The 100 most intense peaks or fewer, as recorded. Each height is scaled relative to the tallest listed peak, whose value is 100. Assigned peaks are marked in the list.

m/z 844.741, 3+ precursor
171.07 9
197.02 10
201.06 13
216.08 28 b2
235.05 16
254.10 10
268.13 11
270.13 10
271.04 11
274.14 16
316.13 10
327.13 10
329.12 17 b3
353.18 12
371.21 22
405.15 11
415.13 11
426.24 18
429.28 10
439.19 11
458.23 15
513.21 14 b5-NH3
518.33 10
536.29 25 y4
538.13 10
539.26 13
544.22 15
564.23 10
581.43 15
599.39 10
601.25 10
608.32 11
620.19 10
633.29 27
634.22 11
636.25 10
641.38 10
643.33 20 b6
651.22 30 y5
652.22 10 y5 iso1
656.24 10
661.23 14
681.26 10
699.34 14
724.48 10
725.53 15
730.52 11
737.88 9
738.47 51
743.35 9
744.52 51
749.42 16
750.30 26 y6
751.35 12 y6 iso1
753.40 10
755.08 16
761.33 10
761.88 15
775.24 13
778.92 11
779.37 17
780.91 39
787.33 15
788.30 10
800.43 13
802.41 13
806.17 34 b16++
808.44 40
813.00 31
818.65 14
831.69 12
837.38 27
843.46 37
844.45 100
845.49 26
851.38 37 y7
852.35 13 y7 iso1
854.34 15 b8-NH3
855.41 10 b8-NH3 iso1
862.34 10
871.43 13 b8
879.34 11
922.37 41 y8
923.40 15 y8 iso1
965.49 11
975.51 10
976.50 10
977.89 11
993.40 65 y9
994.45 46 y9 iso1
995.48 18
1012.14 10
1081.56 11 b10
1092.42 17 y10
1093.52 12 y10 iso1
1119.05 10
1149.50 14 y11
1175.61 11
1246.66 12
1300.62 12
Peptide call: SQISNINNPITNSGVAATVDC[Carbamidomethyl]NSR [firm, 99%]
Calculated mass: 2531.2034 Da
Intensity explained: 30%
Bond coverage: 13 of 23
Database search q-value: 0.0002
Source protein: Phosphoribosylformylglycinamidine synthase subunit PurL (purL, Q111N1)
Residues: 461-484
Species: Trichodesmium erythraeum
Observed mass: 2531.201 Da
Residues whose order the peaks leave open: S1-Q2, S4-I6, P9-I10, T11-S13, C21-R24

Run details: The sample is from Trichodesmium erythraeum IMS101. Recorded for this sample: strain: IMS101. enzyme=trypsin. The data come from Orbitrap Fusion. Fragment masses are of low resolution, good to about 0.5 m/z.